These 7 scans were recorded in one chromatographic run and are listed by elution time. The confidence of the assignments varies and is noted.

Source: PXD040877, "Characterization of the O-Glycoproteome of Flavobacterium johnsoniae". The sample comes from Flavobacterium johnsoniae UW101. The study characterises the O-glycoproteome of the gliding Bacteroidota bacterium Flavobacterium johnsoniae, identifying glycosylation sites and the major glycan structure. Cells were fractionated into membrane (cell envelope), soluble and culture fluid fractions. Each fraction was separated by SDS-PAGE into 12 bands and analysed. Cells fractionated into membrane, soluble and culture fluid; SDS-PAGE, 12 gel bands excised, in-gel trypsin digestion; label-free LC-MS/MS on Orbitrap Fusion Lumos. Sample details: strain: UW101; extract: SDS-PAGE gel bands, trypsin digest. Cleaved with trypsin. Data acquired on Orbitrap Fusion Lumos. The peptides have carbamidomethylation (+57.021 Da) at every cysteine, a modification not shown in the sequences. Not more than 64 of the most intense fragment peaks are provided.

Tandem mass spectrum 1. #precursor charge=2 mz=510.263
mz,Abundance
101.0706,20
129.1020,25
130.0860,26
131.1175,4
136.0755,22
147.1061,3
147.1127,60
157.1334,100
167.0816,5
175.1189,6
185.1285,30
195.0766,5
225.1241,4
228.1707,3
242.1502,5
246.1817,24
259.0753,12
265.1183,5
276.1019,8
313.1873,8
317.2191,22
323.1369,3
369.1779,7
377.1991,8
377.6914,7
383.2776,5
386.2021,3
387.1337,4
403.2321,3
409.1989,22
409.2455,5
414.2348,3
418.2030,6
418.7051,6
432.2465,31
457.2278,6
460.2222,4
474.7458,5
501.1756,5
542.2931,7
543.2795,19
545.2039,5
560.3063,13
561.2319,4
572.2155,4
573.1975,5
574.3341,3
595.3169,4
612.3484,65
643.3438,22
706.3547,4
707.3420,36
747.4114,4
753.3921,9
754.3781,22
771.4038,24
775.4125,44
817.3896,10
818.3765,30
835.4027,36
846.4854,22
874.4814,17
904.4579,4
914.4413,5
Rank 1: ALQM(+15.99)QN(+0.98)AVK (secure, 99%)
Mods: oxidation on M4 and deamidation on N6
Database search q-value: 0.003
Protein match: Endonuclease/exonuclease/phosphatase (Fjoh_0074, A5FNW0)
Residues the ladder does not order: none
Fragment ions:
ion	m/z
imm Q	101.0706
y1-H2O	129.1020
y1-NH3	130.0860
y1	147.1127
a2	157.1334
b2	185.1285
y2-H2O	228.1707
internal LQ	242.1502
y2	246.1817
internal QM(+15.99)	276.1019
b3	313.1873
y3	317.2191
y7-CH4SO^2	386.2021
y4-H2O	414.2348
y7^2	418.2030
y7^2 isotope	418.7051
y4	432.2465
b4	460.2222
y8^2	474.7458
y5-NH3	543.2795
y5	560.3063
y6-CH4SO	643.3438
y6	707.3420
y7-CH4SO	771.4038
y7-NH3	818.3765
y7	835.4027

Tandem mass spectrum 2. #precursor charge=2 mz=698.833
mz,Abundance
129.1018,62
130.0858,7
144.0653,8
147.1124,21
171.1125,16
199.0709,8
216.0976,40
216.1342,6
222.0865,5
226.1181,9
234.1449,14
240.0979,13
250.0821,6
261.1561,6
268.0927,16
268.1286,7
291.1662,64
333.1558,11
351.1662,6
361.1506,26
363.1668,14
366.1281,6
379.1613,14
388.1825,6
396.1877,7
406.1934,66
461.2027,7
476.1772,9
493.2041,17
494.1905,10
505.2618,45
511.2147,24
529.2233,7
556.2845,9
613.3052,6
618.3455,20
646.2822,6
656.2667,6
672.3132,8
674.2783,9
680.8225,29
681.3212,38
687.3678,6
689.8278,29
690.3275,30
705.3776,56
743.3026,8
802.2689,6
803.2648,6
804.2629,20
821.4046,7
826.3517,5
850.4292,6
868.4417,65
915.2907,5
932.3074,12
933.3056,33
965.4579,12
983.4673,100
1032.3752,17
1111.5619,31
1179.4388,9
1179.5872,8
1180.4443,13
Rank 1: none found

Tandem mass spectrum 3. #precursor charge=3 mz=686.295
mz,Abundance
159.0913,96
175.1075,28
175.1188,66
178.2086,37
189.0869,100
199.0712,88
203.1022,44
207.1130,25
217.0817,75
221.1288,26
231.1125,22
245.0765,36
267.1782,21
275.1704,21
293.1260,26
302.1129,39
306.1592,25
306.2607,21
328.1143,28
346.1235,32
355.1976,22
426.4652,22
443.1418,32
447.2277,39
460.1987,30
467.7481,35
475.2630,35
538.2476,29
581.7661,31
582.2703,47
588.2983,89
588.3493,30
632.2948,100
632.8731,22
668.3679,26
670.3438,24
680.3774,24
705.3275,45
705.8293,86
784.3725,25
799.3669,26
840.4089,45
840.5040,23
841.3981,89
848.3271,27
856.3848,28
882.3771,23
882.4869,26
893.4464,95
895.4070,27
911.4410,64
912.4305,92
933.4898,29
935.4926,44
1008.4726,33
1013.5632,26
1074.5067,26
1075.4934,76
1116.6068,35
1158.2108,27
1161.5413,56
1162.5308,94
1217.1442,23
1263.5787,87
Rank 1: DTEDWFTSYAGDN(+0.98)NHKR (uncertain, 45%) or DTEDWFTSYAGDNN(+0.98)HKR (uncertain, 40%) or other (outside chance, 15%)
Too few site-determining ions to place the modification firmly.
Protein match: YD repeat protein (Fjoh_0606, A5FMC0)
Fragment ions, assuming the first:
ion	m/z
imm W	159.0913
y1	175.1188
a2	189.0869
b2-H2O	199.0712
b2	217.0817
internal ED	245.0765
internal DW	302.1129
b3-H2O	328.1143
b3	346.1235
b4-H2O	443.1418
y9^2	538.2476
y10^2	581.7661
y11^2	632.2948
y12^2	705.8293
y6	784.3725
y7	841.3981
y14^2	856.3848
y8-NH3	895.4070
y8	912.4305
y9	1075.4934
y10	1162.5308
y11	1263.5787

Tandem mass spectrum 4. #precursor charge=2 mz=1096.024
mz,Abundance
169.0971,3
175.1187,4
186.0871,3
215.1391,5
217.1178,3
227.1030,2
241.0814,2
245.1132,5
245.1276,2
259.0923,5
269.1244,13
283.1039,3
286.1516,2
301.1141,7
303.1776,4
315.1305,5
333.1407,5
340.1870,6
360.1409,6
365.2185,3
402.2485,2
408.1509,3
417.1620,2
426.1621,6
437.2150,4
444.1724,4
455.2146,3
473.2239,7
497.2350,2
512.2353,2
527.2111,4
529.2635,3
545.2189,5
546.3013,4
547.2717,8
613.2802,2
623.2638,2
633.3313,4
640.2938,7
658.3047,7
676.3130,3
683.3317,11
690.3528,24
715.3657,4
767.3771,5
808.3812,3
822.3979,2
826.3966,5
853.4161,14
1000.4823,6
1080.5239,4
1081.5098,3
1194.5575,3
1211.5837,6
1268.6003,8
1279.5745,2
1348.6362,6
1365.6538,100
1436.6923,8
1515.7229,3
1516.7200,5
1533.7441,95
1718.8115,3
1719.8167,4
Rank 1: LTE(+14.02)DGQPAPGNPFYGSGSVQR (probable, 90%)
Mods: methylation on E3
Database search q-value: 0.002
Protein match: Carbohydrate binding module family 6 protein (Fjoh_3324, A5FEN6)
Residues the ladder does not order: L1-T2, E3-D4, G5-Q6, N11-P12, G17-S18
Fragment ions:
ion	m/z
internal PA	169.0971
y1	175.1187
internal GQ	186.0871
b2	215.1391
internal TE(+14.02)-CO	217.1178
internal TE(+14.02)-H2O	227.1030
internal E(+14.02)D-H2O	241.0814
internal TE(+14.02)	245.1132
internal PF	245.1276
internal E(+14.02)D	259.0923
internal PGN	269.1244
y2-NH3	286.1516
internal DGQ	301.1141
y2	303.1776
b3-H2O	340.1870
internal TE(+14.02)D	360.1409
y3	402.2485
internal TE(+14.02)DG	417.1620
internal PAPGN	437.2150
internal E(+14.02)DGQ	444.1724
b4-H2O	455.2146
b4	473.2239
b5-H2O	512.2353
y5	546.3013
y6	633.3313
b6-H2O	640.2938
b6	658.3047
internal PGNPFY	676.3130
y13^2	683.3317
y7	690.3528
y15^2	767.3771
b8-H2O	808.3812
y16-H2O^2	822.3979
b8	826.3966
y8	853.4161
y9	1000.4823
y11-NH3	1194.5575
y11	1211.5837
y12	1268.6003
y13-NH3	1348.6362
y13	1365.6538
y14	1436.6923
y15-H2O	1515.7229
y15-NH3	1516.7200
y15	1533.7441
y17	1718.8115
y17 isotope	1719.8167

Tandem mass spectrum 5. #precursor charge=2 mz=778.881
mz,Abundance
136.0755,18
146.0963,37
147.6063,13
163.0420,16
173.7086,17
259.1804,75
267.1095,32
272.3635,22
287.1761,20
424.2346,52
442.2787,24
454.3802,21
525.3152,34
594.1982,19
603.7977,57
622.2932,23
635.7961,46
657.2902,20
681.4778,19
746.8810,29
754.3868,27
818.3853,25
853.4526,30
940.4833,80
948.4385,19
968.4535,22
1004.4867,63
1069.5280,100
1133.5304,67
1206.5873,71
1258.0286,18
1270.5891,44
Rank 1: (+26.02)-IFHESVNDM(+15.99)PLGR (favoured, 80%) or other (outside chance, 20%)
Fragment ions:
ion	m/z
a2	259.1804
b2	287.1761
b3	424.2346
y4	442.2787
y5-CH4SO	525.3152
y11-CH4SO^2	603.7977
y11^2	635.7961
p-CH4SO^2	746.8810
y7-CH4SO	754.3868
y7	818.3853
y8-CH4SO	853.4526
y9-CH4SO	940.4833
b8	968.4535
y9	1004.4867
y10-CH4SO	1069.5280
y10	1133.5304
y11-CH4SO	1206.5873
y11	1270.5891

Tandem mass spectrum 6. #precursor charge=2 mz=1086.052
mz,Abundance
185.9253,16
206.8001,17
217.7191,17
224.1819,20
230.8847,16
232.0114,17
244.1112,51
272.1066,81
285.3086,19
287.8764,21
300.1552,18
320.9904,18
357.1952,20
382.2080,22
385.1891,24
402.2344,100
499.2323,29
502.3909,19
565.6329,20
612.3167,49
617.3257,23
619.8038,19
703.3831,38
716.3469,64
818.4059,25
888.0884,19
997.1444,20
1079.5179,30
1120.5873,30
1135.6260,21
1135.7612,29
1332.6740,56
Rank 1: (+26.02)-NMINLQVPDYKLPEDLDK (uncertain, 40%) or other (uncertain, 60%)
Fragment ions:
ion	m/z
a2	244.1112
b2	272.1066
a3	357.1952
b3	385.1891
b4	499.2323
b5	612.3167
internal PDYKL	617.3257
y6	716.3469
y9	1120.5873
y11	1332.6740

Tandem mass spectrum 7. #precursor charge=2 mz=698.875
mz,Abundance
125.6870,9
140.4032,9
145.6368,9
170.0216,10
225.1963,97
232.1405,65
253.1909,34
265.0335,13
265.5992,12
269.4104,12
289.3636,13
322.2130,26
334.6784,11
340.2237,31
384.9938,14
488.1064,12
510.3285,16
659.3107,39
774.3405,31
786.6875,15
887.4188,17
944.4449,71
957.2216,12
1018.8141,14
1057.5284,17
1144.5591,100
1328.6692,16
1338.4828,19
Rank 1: (+26.02)-LISLGIDSGAPDGR (favoured, 80%) or other (outside chance, 20%)
Fragment ions:
ion	m/z
a2	225.1963
y2	232.1405
b2	253.1909
b3-H2O	322.2130
b3	340.2237
b5	510.3285
y7	659.3107
y8	774.3405
y9	887.4188
y10	944.4449
y11	1057.5284
y12	1144.5591